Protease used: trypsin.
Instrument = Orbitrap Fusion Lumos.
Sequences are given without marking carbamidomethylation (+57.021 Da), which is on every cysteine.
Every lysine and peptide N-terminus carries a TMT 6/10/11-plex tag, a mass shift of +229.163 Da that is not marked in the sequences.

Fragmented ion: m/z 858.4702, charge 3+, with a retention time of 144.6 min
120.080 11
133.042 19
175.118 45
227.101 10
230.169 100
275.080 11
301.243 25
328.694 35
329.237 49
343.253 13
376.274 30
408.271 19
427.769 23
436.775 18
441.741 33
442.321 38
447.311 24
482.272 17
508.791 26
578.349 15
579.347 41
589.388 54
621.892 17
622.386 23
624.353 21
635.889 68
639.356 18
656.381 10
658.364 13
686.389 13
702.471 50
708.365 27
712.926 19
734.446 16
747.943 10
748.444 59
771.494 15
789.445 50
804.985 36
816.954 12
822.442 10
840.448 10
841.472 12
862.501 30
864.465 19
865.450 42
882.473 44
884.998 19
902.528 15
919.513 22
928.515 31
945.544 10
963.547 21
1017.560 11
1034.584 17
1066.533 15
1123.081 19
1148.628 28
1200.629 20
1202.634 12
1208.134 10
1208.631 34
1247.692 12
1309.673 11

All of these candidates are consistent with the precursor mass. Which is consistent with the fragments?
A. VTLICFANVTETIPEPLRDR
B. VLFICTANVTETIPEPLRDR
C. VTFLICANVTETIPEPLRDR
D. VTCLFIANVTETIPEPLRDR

Pick B, VLFICTANVTETIPEPLRDR. The b and y ion matches total 11 for A, 16 for B, 11 for C and 11 for D.

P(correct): 99%
Annotated peaks: 230.169: cleaved tag, 589.388: b3, 702.471: b4, 329.237: b1, 175.118: y1, 882.473: y7, 865.450: y7-NH3, 442.321: b2, 328.694: y5 2+, 1208.631: y10-NH3, 441.741: y7 2+, 862.501: b5, 1148.628: b8, 708.365: internal-PEPLRD, 301.243: a1, 963.547: b6, 133.042: imm C(cam), 864.465: y7-H2O, 1123.081: y19 2+, 639.356: y5-NH3, 1034.584: b7, 482.272: internal-PLRD, 1066.533: y18 2+, 1247.692: b9, 1309.673: y11-NH3, 120.080: imm F, 656.381: y5, 227.101: internal-PE, 945.544: b6-H2O